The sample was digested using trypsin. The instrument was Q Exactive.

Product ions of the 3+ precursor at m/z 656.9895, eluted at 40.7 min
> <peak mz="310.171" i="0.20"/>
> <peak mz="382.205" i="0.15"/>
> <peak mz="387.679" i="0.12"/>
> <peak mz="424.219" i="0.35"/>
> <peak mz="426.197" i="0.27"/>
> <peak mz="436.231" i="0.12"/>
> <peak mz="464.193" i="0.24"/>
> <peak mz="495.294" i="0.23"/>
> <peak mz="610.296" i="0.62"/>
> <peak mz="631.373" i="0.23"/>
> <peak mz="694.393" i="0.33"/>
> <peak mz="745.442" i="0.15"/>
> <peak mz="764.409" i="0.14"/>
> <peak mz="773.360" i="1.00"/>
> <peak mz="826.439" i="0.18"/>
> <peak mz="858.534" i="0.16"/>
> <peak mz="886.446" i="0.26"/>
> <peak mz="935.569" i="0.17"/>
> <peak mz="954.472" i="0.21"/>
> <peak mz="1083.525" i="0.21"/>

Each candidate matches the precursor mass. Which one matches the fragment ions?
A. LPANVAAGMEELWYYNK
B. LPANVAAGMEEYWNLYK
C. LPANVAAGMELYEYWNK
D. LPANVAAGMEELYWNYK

D, LPANVAAGMEELYWNYK. Matched b and y ions by option: 7 for A, 6 for B, 4 for C and 9 for D.

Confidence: secure, 99%
Assignments: y2 = 310.171, y3 = 424.219, y4 = 610.296, y5 = 773.360, y6 = 886.446, b5 = 495.294, b8 = 694.393, b10 = 954.472, b11 = 1083.525, internal-YWN = 464.193